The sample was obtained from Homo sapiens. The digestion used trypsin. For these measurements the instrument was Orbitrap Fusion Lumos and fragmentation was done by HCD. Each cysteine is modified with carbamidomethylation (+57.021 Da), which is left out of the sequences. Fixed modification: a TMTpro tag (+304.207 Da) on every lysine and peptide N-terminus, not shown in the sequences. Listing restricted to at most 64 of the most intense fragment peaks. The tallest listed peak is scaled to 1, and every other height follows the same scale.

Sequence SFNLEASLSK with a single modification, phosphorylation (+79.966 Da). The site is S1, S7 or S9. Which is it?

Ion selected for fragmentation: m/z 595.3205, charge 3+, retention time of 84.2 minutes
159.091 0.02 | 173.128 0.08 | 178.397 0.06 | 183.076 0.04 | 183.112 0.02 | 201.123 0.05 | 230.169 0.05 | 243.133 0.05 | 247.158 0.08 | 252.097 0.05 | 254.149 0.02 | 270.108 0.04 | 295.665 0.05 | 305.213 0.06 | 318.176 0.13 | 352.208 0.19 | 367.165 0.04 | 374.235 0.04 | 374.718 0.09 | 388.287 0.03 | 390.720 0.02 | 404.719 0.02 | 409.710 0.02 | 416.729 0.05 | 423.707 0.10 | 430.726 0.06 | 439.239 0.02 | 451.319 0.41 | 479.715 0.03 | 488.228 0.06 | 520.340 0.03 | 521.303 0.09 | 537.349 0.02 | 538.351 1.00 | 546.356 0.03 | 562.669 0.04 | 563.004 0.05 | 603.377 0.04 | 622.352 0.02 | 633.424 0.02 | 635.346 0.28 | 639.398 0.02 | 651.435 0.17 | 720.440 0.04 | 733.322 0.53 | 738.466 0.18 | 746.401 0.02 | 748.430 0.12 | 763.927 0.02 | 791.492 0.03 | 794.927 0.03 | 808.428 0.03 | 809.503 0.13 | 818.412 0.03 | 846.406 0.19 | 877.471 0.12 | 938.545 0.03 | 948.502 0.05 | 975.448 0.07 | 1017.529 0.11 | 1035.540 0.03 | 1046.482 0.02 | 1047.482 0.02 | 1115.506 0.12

The modified site is S1, giving S[+79.9663]FNLEASLSK. The modification must be on S1, not on S7, to fit b3 at 733.322, y4 at 738.466 and b4 at 846.406. Localization to S1 is in line with y2 at 538.351, b3 at 733.322 and b4 at 846.406; localization to S9 is not.

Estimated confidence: almost certain
Ion assignments:
- 173.128: internal SL-CO
- 183.112: internal SL-H2O
- 201.123: internal SL
- 243.133: internal LE
- 305.213: intact tag
- 451.319: y1
- 520.340: y2-H2O
- 521.303: b2-H3PO4
- 538.351: y2
- 633.424: y3-H2O
- 635.346: b3-H3PO4
- 651.435: y3
- 733.322: b3
- 738.466: y4
- 748.430: b4-H3PO4
- 791.492: y5-H2O
- 809.503: y5
- 818.412: a4
- 846.406: b4
- 877.471: b5-H3PO4
- 938.545: y6
- 948.502: b6-H3PO4
- 975.448: b5
- 1035.540: b7-H3PO4
- 1046.482: b6
- 1047.482: b6 isotope
- 1115.506: b7-H2O